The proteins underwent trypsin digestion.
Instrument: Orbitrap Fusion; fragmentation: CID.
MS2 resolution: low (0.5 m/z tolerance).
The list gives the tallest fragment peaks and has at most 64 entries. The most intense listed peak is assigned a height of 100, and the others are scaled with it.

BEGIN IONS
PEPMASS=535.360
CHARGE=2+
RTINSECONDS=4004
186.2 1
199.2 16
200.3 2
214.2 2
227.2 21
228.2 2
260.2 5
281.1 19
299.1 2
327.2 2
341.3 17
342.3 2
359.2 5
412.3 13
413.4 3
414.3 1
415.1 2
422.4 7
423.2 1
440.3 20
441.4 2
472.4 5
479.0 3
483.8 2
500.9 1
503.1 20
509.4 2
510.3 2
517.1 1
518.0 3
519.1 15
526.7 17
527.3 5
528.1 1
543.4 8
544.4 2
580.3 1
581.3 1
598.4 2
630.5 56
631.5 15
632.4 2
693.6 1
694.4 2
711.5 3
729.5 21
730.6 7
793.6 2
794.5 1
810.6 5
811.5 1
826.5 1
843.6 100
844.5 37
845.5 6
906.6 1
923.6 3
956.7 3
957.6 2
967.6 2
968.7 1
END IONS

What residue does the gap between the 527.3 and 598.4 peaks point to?
Measured gap 71.1 versus residue mass 71.0: a match to alanine (A).

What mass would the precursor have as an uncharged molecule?
Neutral mass = 2 × (m/z − 1.00728) = 1068.705 Da.

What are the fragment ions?
260.2: y2 +LK | 359.2: y3 +V | 472.4: y4 +L | 543.4: y5 +A | 630.5: y6 +S | 729.5: y7 +V | 843.6: y8 +N | 956.7: y9 +L | 479.0: y9++ | 227.2: b2 +LL | 341.3: b3 +N | 440.3: b4 +V | 527.3: b5 +S | 598.4: b6 +A | 810.6: b8 +LV | 923.6: b9 +L | 510.3: b5-NH3 | 199.2: a2 | 412.3: a4 | 526.7: precursor-H2O++ | 441.4: b4 iso1 | 544.4: y5 iso1 | 631.5: y6 iso1 | 730.6: y7 iso1 | 811.5: b8 iso1 | 844.5: y8 iso1 | 957.6: y9 iso1

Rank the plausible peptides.
LLNVSALVLK (very high)

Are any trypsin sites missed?
None.

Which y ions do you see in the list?
y2, y3, y4, y5, y6, y7, y8 and y9.

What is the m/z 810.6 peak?
m/z 810.6 = b8; the first 8 residues (LLNVSALV), charge 1+.

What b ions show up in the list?
b2, b3, b4, b5, b6, b8 and b9.